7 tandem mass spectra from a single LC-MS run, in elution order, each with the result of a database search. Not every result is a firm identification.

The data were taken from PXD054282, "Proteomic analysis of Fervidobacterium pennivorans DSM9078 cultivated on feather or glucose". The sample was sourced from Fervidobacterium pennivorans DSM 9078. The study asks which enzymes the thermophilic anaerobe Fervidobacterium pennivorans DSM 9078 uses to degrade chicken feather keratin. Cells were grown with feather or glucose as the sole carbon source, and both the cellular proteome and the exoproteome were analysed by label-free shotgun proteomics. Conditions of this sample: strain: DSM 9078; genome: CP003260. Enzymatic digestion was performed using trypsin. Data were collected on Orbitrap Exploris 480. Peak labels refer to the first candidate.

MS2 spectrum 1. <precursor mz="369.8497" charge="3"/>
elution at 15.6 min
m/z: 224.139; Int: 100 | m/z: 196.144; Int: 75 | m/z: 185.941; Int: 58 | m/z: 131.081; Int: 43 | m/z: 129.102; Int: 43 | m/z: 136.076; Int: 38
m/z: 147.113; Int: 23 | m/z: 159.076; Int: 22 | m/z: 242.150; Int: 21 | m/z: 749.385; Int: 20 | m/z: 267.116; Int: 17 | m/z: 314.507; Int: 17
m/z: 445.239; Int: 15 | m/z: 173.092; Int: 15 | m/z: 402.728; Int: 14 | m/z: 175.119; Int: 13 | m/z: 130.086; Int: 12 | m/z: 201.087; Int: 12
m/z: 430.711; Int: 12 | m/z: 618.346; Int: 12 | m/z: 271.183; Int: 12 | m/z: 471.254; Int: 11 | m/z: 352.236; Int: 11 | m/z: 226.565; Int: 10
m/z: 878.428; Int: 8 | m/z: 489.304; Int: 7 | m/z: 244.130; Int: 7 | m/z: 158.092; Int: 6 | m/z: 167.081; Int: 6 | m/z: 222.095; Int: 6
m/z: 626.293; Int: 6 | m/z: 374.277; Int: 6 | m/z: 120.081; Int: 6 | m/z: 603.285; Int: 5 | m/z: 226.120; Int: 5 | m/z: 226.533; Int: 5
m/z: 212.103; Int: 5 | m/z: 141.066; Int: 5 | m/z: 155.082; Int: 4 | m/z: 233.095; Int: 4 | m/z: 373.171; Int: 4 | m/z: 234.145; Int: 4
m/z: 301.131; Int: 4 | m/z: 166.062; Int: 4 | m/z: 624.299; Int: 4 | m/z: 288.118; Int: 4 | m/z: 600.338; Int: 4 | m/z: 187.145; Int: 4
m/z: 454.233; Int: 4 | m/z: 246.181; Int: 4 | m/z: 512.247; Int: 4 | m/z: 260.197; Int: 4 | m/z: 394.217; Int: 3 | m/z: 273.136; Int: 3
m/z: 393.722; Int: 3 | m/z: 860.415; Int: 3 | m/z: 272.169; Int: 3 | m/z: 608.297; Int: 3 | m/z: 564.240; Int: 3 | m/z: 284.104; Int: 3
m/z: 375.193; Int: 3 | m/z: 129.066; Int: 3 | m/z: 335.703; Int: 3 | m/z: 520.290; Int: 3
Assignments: -
Peptide: no peptide assigned

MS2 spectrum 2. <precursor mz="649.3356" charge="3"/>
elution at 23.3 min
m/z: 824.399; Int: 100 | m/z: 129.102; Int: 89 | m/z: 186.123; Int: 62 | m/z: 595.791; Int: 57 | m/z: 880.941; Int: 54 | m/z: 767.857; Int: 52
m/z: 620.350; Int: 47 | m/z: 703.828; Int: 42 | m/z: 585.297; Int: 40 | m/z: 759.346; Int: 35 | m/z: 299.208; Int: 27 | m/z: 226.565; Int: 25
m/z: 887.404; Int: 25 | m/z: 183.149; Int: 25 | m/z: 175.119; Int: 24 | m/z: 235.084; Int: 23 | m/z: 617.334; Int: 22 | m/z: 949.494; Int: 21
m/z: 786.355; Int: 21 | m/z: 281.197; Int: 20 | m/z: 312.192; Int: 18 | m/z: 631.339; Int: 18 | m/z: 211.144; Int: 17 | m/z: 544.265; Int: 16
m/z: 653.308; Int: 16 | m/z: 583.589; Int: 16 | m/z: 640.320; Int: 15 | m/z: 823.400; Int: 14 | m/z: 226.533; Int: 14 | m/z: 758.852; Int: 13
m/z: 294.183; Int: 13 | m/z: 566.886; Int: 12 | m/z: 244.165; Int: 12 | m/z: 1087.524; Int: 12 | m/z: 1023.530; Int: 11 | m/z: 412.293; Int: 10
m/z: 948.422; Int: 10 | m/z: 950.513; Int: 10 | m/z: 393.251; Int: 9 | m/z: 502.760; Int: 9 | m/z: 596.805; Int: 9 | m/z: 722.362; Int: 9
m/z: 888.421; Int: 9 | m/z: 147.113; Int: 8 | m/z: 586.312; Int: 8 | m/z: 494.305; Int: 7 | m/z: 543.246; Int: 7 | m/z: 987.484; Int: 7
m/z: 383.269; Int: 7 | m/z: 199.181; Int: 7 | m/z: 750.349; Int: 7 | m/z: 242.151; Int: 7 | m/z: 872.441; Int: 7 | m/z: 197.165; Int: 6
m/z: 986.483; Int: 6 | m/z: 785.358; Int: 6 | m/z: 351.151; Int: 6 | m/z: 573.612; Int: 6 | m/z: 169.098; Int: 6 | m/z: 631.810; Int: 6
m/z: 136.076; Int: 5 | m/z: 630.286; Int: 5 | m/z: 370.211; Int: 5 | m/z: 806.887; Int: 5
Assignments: y1 +R at 175.12, y8^2 at 502.76, y10^2 +GE at 595.79, y11^2 +D at 653.31, y12^2 +T at 703.83, y13^2 +Q at 767.86, y14^2 +L at 824.40, y15^2 +I at 880.94, b2 +GK at 186.12, b3 +I at 299.21, b4 +L at 412.29, y8-NH3 at 987.48, y13-H2O^2 at 758.85, y13-NH3^2 at 759.35, b2-NH3 at 169.10, b3-H2O at 281.20, int(LQ) at 242.15
Peptide: GKILQTDGESSEQIRER - 0.99

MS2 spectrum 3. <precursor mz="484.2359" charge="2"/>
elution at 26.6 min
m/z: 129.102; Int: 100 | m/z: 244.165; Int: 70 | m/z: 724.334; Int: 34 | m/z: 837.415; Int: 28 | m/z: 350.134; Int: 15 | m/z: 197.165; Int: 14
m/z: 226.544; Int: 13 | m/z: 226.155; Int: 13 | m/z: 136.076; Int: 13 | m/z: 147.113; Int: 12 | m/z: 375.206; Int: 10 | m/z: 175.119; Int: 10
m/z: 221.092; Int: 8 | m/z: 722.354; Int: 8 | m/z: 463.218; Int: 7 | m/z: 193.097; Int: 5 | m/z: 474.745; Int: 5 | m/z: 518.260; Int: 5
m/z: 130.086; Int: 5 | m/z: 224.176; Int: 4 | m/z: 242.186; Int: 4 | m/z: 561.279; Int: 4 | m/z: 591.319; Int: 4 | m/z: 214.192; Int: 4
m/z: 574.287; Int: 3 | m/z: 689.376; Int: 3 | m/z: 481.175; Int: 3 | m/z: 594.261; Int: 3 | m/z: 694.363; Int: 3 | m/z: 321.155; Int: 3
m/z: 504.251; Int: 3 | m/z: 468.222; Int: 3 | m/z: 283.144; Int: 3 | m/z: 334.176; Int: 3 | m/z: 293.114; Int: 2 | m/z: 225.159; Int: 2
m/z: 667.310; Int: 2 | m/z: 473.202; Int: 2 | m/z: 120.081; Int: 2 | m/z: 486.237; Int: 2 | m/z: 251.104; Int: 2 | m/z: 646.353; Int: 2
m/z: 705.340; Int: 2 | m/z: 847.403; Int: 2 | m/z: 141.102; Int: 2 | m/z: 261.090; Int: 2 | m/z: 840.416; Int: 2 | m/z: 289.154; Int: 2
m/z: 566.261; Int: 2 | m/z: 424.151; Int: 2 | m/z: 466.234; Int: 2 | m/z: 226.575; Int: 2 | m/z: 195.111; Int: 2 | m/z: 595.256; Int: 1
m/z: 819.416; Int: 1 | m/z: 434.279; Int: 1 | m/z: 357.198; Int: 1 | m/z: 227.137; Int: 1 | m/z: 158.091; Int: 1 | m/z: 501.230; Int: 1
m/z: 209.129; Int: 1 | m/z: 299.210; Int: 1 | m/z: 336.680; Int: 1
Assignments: -
Peptide: unknown
A peptide near this m/z would explain some peaks: KLGYEMPK/2 at m/z 483.26, with y1 at 147.11, b2 at 242.19, y2 at 244.17, b3 at 299.21, y3 at 375.21, y4 at 504.25, y5 at 667.31, b6 at 722.35, y6 at 724.33, y7 at 837.42

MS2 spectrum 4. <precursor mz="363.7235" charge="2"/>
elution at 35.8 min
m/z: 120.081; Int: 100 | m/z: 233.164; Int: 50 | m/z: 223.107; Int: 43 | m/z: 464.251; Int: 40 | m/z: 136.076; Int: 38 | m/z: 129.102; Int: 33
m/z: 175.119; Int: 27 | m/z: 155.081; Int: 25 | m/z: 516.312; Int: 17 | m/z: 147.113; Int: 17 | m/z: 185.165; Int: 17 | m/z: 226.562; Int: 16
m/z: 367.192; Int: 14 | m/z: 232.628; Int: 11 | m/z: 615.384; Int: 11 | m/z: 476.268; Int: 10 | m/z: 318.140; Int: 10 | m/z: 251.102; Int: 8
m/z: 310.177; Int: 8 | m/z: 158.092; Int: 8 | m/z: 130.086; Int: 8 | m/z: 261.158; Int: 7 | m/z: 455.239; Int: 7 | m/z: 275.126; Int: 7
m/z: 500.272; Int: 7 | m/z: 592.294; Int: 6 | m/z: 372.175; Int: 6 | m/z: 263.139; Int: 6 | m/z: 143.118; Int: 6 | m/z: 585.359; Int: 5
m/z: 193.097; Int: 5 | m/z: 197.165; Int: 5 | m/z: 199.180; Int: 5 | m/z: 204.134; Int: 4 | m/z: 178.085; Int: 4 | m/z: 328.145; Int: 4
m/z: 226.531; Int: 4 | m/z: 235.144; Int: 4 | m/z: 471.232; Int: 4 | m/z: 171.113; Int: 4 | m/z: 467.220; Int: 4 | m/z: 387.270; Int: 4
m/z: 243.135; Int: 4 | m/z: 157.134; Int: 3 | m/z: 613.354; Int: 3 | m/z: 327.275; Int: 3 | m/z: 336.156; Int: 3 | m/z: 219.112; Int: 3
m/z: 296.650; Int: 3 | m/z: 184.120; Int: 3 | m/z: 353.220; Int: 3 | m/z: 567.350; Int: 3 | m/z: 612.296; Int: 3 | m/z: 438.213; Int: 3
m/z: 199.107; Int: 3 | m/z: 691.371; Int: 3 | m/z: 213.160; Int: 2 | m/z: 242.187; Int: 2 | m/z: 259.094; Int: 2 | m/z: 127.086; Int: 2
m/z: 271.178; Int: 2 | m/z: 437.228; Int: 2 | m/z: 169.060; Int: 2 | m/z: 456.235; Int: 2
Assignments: -
Peptide: unassigned

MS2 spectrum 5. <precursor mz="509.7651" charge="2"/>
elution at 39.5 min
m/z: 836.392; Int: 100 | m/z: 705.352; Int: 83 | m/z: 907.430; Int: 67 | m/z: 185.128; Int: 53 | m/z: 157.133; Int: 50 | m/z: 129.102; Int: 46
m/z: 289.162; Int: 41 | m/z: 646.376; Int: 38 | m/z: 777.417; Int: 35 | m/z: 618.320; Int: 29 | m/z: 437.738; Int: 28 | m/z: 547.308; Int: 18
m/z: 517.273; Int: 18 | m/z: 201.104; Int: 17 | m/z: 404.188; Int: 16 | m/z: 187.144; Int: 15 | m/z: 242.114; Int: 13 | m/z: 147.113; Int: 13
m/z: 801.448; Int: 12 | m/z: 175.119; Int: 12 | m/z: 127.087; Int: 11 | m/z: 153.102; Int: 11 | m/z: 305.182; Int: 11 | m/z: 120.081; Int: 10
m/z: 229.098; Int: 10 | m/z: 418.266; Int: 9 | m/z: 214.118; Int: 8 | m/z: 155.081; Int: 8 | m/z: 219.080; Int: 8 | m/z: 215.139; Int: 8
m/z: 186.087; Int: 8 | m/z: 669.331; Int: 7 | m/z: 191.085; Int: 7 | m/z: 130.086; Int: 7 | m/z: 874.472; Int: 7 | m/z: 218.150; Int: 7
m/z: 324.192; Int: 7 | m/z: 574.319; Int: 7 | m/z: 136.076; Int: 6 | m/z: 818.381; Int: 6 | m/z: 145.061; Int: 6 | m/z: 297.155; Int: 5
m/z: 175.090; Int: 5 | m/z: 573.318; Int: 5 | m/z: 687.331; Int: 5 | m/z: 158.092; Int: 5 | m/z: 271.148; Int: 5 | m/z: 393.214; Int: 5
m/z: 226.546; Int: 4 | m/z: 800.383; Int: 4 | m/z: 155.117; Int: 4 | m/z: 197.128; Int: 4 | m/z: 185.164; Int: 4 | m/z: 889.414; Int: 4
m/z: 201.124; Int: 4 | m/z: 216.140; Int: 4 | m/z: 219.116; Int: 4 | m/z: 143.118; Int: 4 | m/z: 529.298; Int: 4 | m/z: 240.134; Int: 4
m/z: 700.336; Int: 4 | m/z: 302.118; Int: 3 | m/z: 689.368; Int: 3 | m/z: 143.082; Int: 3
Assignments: -
Peptide: no peptide assigned
A peptide near this m/z would explain some peaks: IAMSTLDGGR/2 at m/z 510.76, with y1 at 175.12, b2 at 185.13, y3 at 289.16, y4 at 404.19, y5 at 517.27, y6 at 618.32, y7 at 705.35, y8 at 836.39, y9 at 907.43

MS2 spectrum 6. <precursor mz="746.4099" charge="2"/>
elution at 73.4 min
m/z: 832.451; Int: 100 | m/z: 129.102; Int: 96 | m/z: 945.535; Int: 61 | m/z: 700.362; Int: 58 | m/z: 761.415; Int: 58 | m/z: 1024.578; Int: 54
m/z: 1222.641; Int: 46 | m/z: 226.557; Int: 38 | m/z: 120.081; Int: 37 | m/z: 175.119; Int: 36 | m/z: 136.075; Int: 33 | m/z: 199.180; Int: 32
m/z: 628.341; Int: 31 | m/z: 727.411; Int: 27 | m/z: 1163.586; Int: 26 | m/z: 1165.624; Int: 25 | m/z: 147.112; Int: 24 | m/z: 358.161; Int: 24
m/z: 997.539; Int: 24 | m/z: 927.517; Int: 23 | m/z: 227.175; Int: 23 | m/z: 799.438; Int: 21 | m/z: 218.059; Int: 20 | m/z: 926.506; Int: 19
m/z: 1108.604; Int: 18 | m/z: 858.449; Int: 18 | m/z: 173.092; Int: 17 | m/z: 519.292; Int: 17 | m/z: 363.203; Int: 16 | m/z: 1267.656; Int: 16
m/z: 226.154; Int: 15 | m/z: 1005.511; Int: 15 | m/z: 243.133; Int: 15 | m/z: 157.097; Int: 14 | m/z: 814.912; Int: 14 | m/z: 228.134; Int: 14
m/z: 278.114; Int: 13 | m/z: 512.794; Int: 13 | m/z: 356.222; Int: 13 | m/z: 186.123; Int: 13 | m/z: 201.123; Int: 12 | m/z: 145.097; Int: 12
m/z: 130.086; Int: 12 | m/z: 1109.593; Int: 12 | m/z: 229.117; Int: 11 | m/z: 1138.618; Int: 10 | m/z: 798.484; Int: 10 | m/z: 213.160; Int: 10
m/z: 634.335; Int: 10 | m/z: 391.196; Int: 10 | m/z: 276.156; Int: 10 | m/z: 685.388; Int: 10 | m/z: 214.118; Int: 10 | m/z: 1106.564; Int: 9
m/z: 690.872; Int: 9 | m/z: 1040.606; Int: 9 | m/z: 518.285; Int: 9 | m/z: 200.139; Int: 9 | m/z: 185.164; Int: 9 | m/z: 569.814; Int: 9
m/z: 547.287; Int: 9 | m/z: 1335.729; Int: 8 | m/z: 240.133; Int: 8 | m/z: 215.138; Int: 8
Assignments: -
Peptide: not identified

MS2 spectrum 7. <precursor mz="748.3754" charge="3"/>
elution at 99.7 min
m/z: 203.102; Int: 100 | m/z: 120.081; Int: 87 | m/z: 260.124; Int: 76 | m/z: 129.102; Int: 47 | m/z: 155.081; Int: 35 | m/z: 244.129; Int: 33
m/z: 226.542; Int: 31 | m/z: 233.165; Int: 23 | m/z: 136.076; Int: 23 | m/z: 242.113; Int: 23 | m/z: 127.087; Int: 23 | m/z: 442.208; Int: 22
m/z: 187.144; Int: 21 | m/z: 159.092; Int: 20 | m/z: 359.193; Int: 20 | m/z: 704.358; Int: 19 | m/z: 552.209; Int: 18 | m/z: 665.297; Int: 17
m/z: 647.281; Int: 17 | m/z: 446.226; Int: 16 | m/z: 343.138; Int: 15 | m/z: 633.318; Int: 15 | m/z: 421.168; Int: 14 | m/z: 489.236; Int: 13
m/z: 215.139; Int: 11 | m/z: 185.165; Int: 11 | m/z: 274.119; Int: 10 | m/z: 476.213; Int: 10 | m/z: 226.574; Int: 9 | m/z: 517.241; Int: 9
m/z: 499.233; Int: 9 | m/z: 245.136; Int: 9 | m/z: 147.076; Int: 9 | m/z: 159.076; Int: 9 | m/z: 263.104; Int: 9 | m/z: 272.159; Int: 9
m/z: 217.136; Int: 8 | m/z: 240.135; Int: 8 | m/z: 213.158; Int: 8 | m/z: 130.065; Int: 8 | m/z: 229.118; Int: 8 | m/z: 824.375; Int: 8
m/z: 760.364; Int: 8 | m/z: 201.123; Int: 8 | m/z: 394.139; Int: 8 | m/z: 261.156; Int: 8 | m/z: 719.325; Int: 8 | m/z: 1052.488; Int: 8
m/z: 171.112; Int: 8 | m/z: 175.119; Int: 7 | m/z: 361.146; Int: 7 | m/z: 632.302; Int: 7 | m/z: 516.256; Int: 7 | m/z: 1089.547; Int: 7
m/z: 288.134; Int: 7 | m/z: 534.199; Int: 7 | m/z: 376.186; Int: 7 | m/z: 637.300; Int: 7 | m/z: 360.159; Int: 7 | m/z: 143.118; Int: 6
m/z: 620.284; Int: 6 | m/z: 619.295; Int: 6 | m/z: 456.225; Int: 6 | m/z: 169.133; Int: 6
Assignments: b2 +FI at 261.16, b3 +D at 376.19, b7 at 824.38, b9 +VE at 1052.49, y2-H2O at 171.11, y6-H2O at 704.36, a2 at 233.17, imm F at 120.08, imm Y at 136.08
Peptide: FIDYDGLVELVEQEEKFIG - 0.30; else something unlisted - 0.70